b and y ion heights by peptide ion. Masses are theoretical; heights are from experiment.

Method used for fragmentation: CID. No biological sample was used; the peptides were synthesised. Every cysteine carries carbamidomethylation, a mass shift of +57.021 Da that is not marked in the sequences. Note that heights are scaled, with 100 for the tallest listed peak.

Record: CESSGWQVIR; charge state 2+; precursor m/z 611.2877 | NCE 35
picco 175.119: 7 y1 / picco 288.203: 22 y2 / picco 290.081: 36 b2 / picco 351.208: 1 y5²⁺ / picco 377.113: 22 b3 / picco 379.719: 1 y6²⁺ / picco 387.271: 23 y3 / picco 423.235: 1 y7²⁺ / picco 464.145: 6 b4 / picco 466.751: 1 y8²⁺
picco 515.330: 41 y4 / picco 521.166: 4 b5 / picco 531.272: 1 y9²⁺ / picco 701.409: 20 y5 / picco 707.245: 9 b6 / picco 758.431: 36 y6 / picco 835.304: 9 b7 / picco 845.463: 37 y7 / picco 932.495: 100 y8 / picco 934.372: 17 b8
picco 1047.456: 15 b9 / picco 1061.537: 2 y9

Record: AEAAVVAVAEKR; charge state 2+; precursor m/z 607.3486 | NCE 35
picco 175.119: 3 y1 / picco 201.087: 12 b2 / picco 272.124: 15 b3 / picco 303.214: 11 y2 / picco 337.203: 1 y6²⁺ / picco 343.161: 20 b4 / picco 386.737: 5 y7²⁺ / picco 432.257: 10 y3 / picco 436.272: 8 y8²⁺ / picco 442.230: 25 b5
picco 471.790: 15 y9²⁺ / picco 503.294: 34 y4 / picco 507.309: 45 y10²⁺ / picco 520.293: 1 b11²⁺ / picco 541.298: 28 b6 / picco 571.830: 10 y11²⁺ / picco 602.362: 22 y5 / picco 612.335: 7 b7 / picco 673.399: 72 y6 / picco 711.404: 9 b8
picco 772.468: 100 y7 / picco 782.441: 5 b9 / picco 871.536: 32 y8 / picco 911.483: 8 b10 / picco 942.573: 7 y9 / picco 1013.610: 26 y10 / picco 1039.578: 2 b11 / picco 1142.653: 1 y11

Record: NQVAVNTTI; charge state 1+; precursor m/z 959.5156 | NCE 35
picco 334.197: 1 y3 / picco 342.177: 21 b3 / picco 413.214: 28 b4 / picco 448.240: 3 y4 / picco 512.283: 83 b5 / picco 547.309: 16 y5 / picco 618.346: 22 y6 / picco 626.326: 24 b6 / picco 717.414: 26 y7 / picco 727.373: 83 b7
picco 828.421: 100 b8 / picco 845.473: 4 y8

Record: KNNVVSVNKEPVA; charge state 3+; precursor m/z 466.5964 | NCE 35
picco 179.098: 1 b3²⁺ / picco 189.123: 1 y2 / picco 228.632: 1 b4²⁺ / picco 243.145: 1 b2 / picco 272.160: 1 y5²⁺ / picco 278.166: 12 b5²⁺ / picco 286.176: 7 y3 / picco 321.682: 5 b6²⁺ / picco 329.182: 5 y6²⁺ / picco 357.188: 4 b3
picco 371.216: 9 b7²⁺ / picco 378.716: 9 y7²⁺ / picco 415.219: 5 y4 / picco 422.232: 24 y8²⁺ / picco 428.238: 33 b8²⁺ / picco 456.257: 12 b4 / picco 492.285: 4 b9²⁺ / picco 521.301: 1 y10²⁺ / picco 543.314: 6 y5 / picco 555.325: 14 b5
picco 556.807: 26 b10²⁺ / picco 578.322: 1 y11²⁺ / picco 605.333: 51 b11²⁺ / picco 642.357: 24 b6 / picco 654.867: 100 b12²⁺ / picco 657.357: 33 y6 / picco 741.425: 5 b7 / picco 756.425: 3 y7 / picco 843.457: 12 y8 / picco 855.468: 1 b8
picco 942.525: 1 y9 / picco 983.563: 1 b9

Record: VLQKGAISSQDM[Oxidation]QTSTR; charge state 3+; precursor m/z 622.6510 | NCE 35
picco 175.119: 1 y1 / picco 182.103: 1 y3²⁺ / picco 213.160: 7 b2 / picco 276.167: 12 y2 / picco 296.656: 1 y5²⁺ / picco 341.218: 10 b3 / picco 355.732: 3 b7²⁺ / picco 363.199: 39 y3 / picco 370.174: 9 y6²⁺ / picco 399.248: 4 b8²⁺
picco 427.687: 17 y7²⁺ / picco 442.764: 6 b9²⁺ / picco 464.246: 39 y4 / picco 469.313: 4 b4 / picco 491.717: 16 y8²⁺ / picco 506.793: 14 b10²⁺ / picco 526.335: 15 b5 / picco 535.233: 41 y9²⁺ / picco 564.306: 23 b11²⁺ / picco 578.749: 100 y10²⁺
picco 592.305: 29 y5 / picco 597.372: 20 b6 / picco 635.291: 10 y11²⁺ / picco 637.824: 10 b12²⁺ / picco 670.809: 1 y12²⁺ / picco 699.320: 8 y13²⁺ / picco 701.853: 13 b13²⁺ / picco 710.456: 89 b7 / picco 739.340: 21 y6 / picco 752.377: 30 b14²⁺
picco 763.367: 11 y14²⁺ / picco 795.893: 9 b15²⁺ / picco 797.488: 30 b8 / picco 827.397: 51 y15²⁺ / picco 846.417: 9 b16²⁺ / picco 854.367: 45 y7 / picco 884.520: 17 b9 / picco 982.426: 8 y8 / picco 1012.579: 11 b10 / picco 1069.458: 3 y9
picco 1127.605: 5 b11 / picco 1156.490: 2 y10 / picco 1274.641: 1 b12

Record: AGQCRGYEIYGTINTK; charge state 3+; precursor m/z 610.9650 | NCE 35
picco 238.147: 1 y4²⁺ / picco 248.160: 1 y2 / picco 257.124: 1 b3 / picco 287.132: 1 b5²⁺ / picco 315.642: 1 b6²⁺ / picco 317.182: 1 y6²⁺ / picco 362.203: 5 y3 / picco 397.174: 3 b7²⁺ / picco 398.714: 16 y7²⁺ / picco 417.155: 1 b4
picco 455.256: 10 y8²⁺ / picco 461.695: 30 b8²⁺ / picco 475.287: 6 y4 / picco 518.237: 100 b9²⁺ / picco 519.777: 3 y9²⁺ / picco 573.256: 2 b5 / picco 576.335: 15 y5 / picco 599.769: 49 b10²⁺ / picco 601.309: 8 y10²⁺ / picco 628.280: 6 b11²⁺
picco 630.278: 2 b6 / picco 633.357: 86 y6 / picco 678.804: 8 b12²⁺ / picco 707.870: 1 y12²⁺ / picco 735.346: 3 b13²⁺ / picco 787.885: 6 y13²⁺ / picco 792.367: 5 b14²⁺ / picco 793.341: 8 b7 / picco 796.420: 65 y7 / picco 842.891: 4 b15²⁺
picco 851.914: 3 y14²⁺ / picco 880.425: 1 y15²⁺ / picco 909.504: 9 y8 / picco 922.384: 21 b8 / picco 1035.468: 18 b9 / picco 1038.547: 3 y9 / picco 1198.531: 1 b10 / picco 1201.610: 1 y10 / picco 1255.552: 1 b11 / picco 1258.631: 1 y11
picco 1356.600: 1 b12 / picco 1469.684: 1 b13

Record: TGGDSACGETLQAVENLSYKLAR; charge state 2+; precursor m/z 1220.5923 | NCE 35
picco 359.240: 3 y3 / picco 418.157: 1 b5 / picco 487.335: 11 y4 / picco 489.194: 2 b6 / picco 632.356: 2 y11²⁺ / picco 649.225: 3 b7 / picco 650.398: 9 y5 / picco 696.386: 1 y12²⁺ / picco 706.246: 1 b8 / picco 737.430: 32 y6
picco 803.452: 2 y14²⁺ / picco 835.289: 6 b9 / picco 850.515: 13 y7 / picco 896.484: 7 y16²⁺ / picco 936.336: 4 b10 / picco 964.557: 48 y8 / picco 976.499: 19 y17²⁺ / picco 1012.018: 12 y18²⁺ / picco 1041.476: 1 b20²⁺ / picco 1049.420: 9 b11
picco 1055.533: 100 y19²⁺ / picco 1093.600: 67 y9 / picco 1098.018: 1 b21²⁺ / picco 1113.047: 4 y20²⁺ / picco 1133.536: 3 b22²⁺ / picco 1141.558: 19 y21²⁺ / picco 1170.068: 5 y22²⁺ / picco 1177.479: 11 b12 / picco 1192.668: 53 y10 / picco 1248.516: 5 b13
picco 1263.706: 72 y11 / picco 1347.584: 11 b14 / picco 1391.764: 51 y12 / picco 1476.627: 6 b15 / picco 1504.848: 20 y13 / picco 1590.670: 5 b16 / picco 1605.896: 35 y14 / picco 1703.754: 6 b17 / picco 1734.938: 5 y15 / picco 1790.786: 2 b18
picco 1791.960: 17 y16 / picco 1951.991: 7 y17 / picco 1953.849: 4 b19

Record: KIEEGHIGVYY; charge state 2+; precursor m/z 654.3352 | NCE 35
picco 182.081: 1 y1 / picco 242.186: 2 b2 / picco 345.145: 40 y2 / picco 347.680: 1 b6²⁺ / picco 371.229: 3 b3 / picco 376.192: 1 y6²⁺ / picco 404.222: 2 b7²⁺ / picco 432.732: 17 b8²⁺ / picco 444.213: 1 y3 / picco 469.224: 1 y8²⁺
picco 482.267: 42 b9²⁺ / picco 500.271: 3 b4 / picco 501.234: 3 y4 / picco 557.293: 1 b5 / picco 563.798: 100 b10²⁺ / picco 590.288: 1 y10²⁺ / picco 614.318: 8 y5 / picco 694.352: 18 b6 / picco 751.377: 2 y6 / picco 807.436: 27 b7
picco 808.399: 14 y7 / picco 864.457: 7 b8 / picco 937.441: 6 y8 / picco 963.526: 58 b9 / picco 1066.484: 15 y9 / picco 1126.589: 3 b10 / picco 1179.568: 13 y10

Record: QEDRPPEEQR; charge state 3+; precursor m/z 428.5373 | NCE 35
picco 152.092: 1 y2²⁺ / picco 175.119: 4 y1 / picco 216.614: 2 y3²⁺ / picco 258.108: 4 b2 / picco 265.122: 1 b4²⁺ / picco 281.135: 1 y4²⁺ / picco 303.178: 31 y2 / picco 329.661: 10 y5²⁺ / picco 362.175: 1 b6²⁺ / picco 373.135: 1 b3
picco 378.188: 92 y6²⁺ / picco 432.220: 16 y3 / picco 456.238: 39 y7²⁺ / picco 491.217: 7 b8²⁺ / picco 513.752: 100 y8²⁺ / picco 529.237: 2 b4 / picco 555.247: 1 b9²⁺ / picco 561.263: 11 y4 / picco 578.273: 7 y9²⁺ / picco 626.289: 1 b5
picco 658.315: 19 y5 / picco 755.368: 5 y6

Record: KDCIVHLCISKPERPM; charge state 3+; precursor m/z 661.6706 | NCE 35
picco 244.129: 3 b2 / picco 247.111: 2 y2 / picco 259.126: 1 b4²⁺ / picco 315.157: 2 y5²⁺ / picco 377.189: 5 b6²⁺ / picco 379.205: 3 y6²⁺ / picco 403.212: 4 y3 / picco 404.160: 2 b3 / picco 422.721: 1 y7²⁺ / picco 479.263: 6 y8²⁺
picco 513.747: 15 b8²⁺ / picco 517.244: 5 b4 / picco 532.255: 5 y4 / picco 559.278: 12 y9²⁺ / picco 570.289: 14 b9²⁺ / picco 613.805: 17 b10²⁺ / picco 615.820: 13 y10²⁺ / picco 616.312: 22 b5 / picco 629.308: 100 y5 / picco 677.852: 9 b11²⁺
picco 684.350: 11 y11²⁺ / picco 726.379: 3 b12²⁺ / picco 733.884: 22 y12²⁺ / picco 753.371: 10 b6 / picco 757.403: 10 y6 / picco 790.426: 11 y13²⁺ / picco 790.900: 11 b13²⁺ / picco 844.435: 21 y7 / picco 866.455: 10 b7 / picco 870.441: 29 y14²⁺
picco 927.955: 64 y15²⁺ / picco 957.519: 6 y8 / picco 1026.486: 3 b8 / picco 1117.549: 5 y9 / picco 1139.570: 4 b9 / picco 1226.602: 3 b10 / picco 1230.633: 2 y10 / picco 1354.697: 1 b11 / picco 1367.692: 1 y11 / picco 1579.845: 1 y13

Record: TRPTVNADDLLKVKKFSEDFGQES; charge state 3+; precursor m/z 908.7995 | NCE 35
picco 258.156: 1 b2 / picco 335.188: 1 b6²⁺ / picco 355.209: 1 b3 / picco 363.151: 1 y3 / picco 370.706: 1 b7²⁺ / picco 420.173: 3 y4 / picco 428.220: 1 b8²⁺ / picco 456.257: 1 b4 / picco 485.733: 3 b9²⁺ / picco 542.275: 7 b10²⁺
picco 555.325: 4 b5 / picco 567.241: 11 y5 / picco 587.257: 1 y10²⁺ / picco 598.817: 6 b11²⁺ / picco 651.304: 1 y11²⁺ / picco 662.865: 4 b12²⁺ / picco 669.368: 3 b6 / picco 682.268: 5 y6 / picco 700.838: 2 y12²⁺ / picco 712.399: 23 b13²⁺
picco 740.405: 3 b7 / picco 764.886: 7 y13²⁺ / picco 776.446: 15 b14²⁺ / picco 811.310: 5 y7 / picco 821.428: 3 y14²⁺ / picco 840.494: 24 b15²⁺ / picco 855.432: 27 b8 / picco 877.970: 7 y15²⁺ / picco 898.342: 1 y8 / picco 914.028: 5 b16²⁺
picco 935.483: 15 y16²⁺ / picco 957.544: 14 b17²⁺ / picco 970.459: 44 b9 / picco 1022.065: 38 b18²⁺ / picco 1028.515: 2 y18²⁺ / picco 1045.411: 6 y9 / picco 1079.579: 100 b19²⁺ / picco 1083.543: 23 b10 / picco 1085.537: 5 y19²⁺ / picco 1135.071: 2 y20²⁺
picco 1153.113: 42 b20²⁺ / picco 1173.506: 22 y10 / picco 1181.624: 32 b21²⁺ / picco 1185.595: 1 y21²⁺ / picco 1196.627: 45 b11 / picco 1234.121: 36 y22²⁺ / picco 1245.653: 14 b22²⁺ / picco 1301.601: 11 y11 / picco 1324.722: 8 b12 / picco 1400.669: 9 y12
picco 1423.790: 8 b13 / picco 1528.764: 3 y13 / picco 1551.885: 3 b14 / picco 1641.848: 1 y14 / picco 1754.932: 1 y15 / picco 1869.959: 1 y16

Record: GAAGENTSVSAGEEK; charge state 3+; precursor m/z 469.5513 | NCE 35
picco 129.066: 1 b2 / picco 147.113: 1 y1 / picco 200.103: 7 b3 / picco 203.103: 1 y3²⁺ / picco 231.613: 1 y4²⁺ / picco 257.124: 1 b4 / picco 267.132: 1 y5²⁺ / picco 276.155: 2 y2 / picco 310.648: 2 y6²⁺ / picco 360.182: 1 y7²⁺
picco 386.167: 3 b5 / picco 403.698: 4 y8²⁺ / picco 405.198: 2 y3 / picco 454.222: 10 y9²⁺ / picco 462.219: 5 y4 / picco 500.210: 1 b6 / picco 511.243: 5 y10²⁺ / picco 533.257: 2 y5 / picco 575.765: 5 y11²⁺ / picco 601.258: 2 b7
picco 604.276: 51 y12²⁺ / picco 620.289: 6 y6 / picco 639.794: 100 y13²⁺ / picco 719.357: 4 y7 / picco 806.389: 1 y8 / picco 874.390: 1 b10 / picco 945.427: 1 b11

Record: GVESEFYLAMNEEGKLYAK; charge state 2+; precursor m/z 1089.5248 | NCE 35
picco 373.172: 1 b4 / picco 381.213: 4 y3 / picco 494.297: 8 y4 / picco 502.214: 2 b5 / picco 622.392: 6 y5 / picco 627.313: 1 y11²⁺ / picco 649.283: 4 b6 / picco 679.414: 15 y6 / picco 683.855: 3 y12²⁺ / picco 765.387: 2 y13²⁺
picco 808.456: 13 y7 / picco 812.346: 9 b7 / picco 838.921: 12 y14²⁺ / picco 842.880: 4 b15²⁺ / picco 899.422: 3 b16²⁺ / picco 903.443: 7 y15²⁺ / picco 925.430: 9 b8 / picco 937.499: 14 y8 / picco 946.959: 13 y16²⁺ / picco 980.953: 8 b17²⁺
picco 996.467: 20 b9 / picco 1011.480: 15 y17²⁺ / picco 1016.472: 10 b18²⁺ / picco 1051.542: 50 y9 / picco 1061.014: 11 y18²⁺ / picco 1127.508: 9 b10 / picco 1182.582: 58 y10 / picco 1241.551: 4 b11 / picco 1253.620: 100 y11 / picco 1366.703: 51 y12
picco 1370.593: 6 b12 / picco 1499.636: 4 b13 / picco 1529.767: 33 y13 / picco 1676.835: 17 y14 / picco 1684.752: 7 b15 / picco 1797.836: 18 b16 / picco 1805.878: 5 y15 / picco 1892.910: 2 y16 / picco 1960.900: 14 b17